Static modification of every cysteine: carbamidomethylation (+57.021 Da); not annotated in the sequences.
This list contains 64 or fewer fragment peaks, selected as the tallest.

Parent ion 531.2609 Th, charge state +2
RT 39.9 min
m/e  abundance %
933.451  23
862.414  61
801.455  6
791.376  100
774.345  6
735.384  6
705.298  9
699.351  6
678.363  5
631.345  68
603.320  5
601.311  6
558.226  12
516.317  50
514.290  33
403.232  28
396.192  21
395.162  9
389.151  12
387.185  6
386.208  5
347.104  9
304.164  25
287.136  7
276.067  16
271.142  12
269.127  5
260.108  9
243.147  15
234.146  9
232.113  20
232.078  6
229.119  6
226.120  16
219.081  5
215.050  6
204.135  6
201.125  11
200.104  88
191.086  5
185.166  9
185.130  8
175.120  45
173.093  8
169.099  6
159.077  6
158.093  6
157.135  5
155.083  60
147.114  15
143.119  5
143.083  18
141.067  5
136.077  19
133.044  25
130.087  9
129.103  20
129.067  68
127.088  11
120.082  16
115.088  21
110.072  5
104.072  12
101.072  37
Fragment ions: y1+ at 175.120, y2+ at 304.164, y3+ at 403.232, y4+ at 516.317, y5+ at 631.345, y6+ at 791.376, y6++ at 396.192, y7+ at 862.414, y8+ at 933.451, b2+ at 129.067, b3+ at 200.104, b4+ at 271.142, y1-NH3+ at 158.093, y2-NH3+ at 287.136, y3-NH3+ at 386.208, y6-NH3+ at 774.345, y6-H2O++ at 387.185, a2+ at 101.072, a4+ at 243.147, internal AA-CO at 115.088, internal AA at 143.083, internal DL-CO at 201.125, internal DL at 229.119, internal AC at 232.078, internal CD at 276.067, internal ACD at 347.104, internal CDL at 389.151, imm(C(cam)) at 133.044
Likeliest peptide: GAAACDLVQ(deam)R
Conf.: 99%
Chemical formula: C42H72N14O16S; Calculated mass: 1060.4971 Da; Share of listed intensity explained: 67%; Cleavages seen: 8 of 9; From protein: Aldehyde dehydrogenase family 16 member A1 (ALDH16A1, Q8IZ83); Observed mass: 1060.507 Da

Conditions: Sample from Homo sapiens. Sample conditions: method: Q Exactive, LC-MS/MS. Protein digestion was performed with trypsin. Fragmented using HCD.